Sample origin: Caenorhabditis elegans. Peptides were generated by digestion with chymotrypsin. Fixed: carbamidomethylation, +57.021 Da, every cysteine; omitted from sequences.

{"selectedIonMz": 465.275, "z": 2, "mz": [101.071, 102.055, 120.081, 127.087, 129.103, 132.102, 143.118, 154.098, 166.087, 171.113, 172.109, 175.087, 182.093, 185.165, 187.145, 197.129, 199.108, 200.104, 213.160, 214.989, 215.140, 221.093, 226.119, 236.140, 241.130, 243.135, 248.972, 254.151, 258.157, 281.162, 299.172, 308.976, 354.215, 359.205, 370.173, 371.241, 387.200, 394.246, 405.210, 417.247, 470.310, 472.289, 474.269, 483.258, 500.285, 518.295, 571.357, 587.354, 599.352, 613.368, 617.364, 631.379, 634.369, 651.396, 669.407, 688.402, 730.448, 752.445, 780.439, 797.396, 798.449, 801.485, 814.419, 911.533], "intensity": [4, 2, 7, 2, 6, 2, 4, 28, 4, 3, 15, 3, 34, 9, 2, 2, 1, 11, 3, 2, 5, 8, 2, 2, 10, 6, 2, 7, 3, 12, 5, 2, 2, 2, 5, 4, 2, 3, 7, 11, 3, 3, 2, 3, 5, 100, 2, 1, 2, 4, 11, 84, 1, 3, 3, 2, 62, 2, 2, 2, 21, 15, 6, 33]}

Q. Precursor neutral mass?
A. That works out to 928.535 Da: (m/z − 1.00728) × 2.

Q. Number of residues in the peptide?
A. Residues: 8.

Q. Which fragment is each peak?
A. 101.07 (a1) | 102.06 (imm(E)) | 132.10 (y1) | 143.12 (internal AV-CO) | 171.11 (internal AV) | 172.11 (a2) | 182.09 (b2-H2O) | 185.17 (internal VI-CO) | 187.15 (internal IT-CO) | 197.13 (internal IT-H2O) | 200.10 (b2) | 213.16 (internal VI) | 215.14 (internal IT) | 243.14 (y2-H2O) | 258.16 (internal TR) | 281.16 (b3-H2O) | 299.17 (b3) | 371.24 (internal ITR) | 387.20 (internal TRE) | 394.25 (b4-H2O) | 417.25 (y3) | 470.31 (internal VITR) | 500.29 (y4-H2O) | 518.30 (y4) | 613.37 (y5-H2O) | 631.38 (y5) | 651.40 (b6-H2O) | 669.41 (b6) | 730.45 (y6) | 780.44 (b7-H2O) | 798.45 (b7) | 801.49 (y7)

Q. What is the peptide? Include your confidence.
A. QAVITREL
Probability correct: 0.99

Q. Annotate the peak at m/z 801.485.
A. m/z 801.485 is identified as y7, representing the last 7 residues (AVITREL), charge 1+.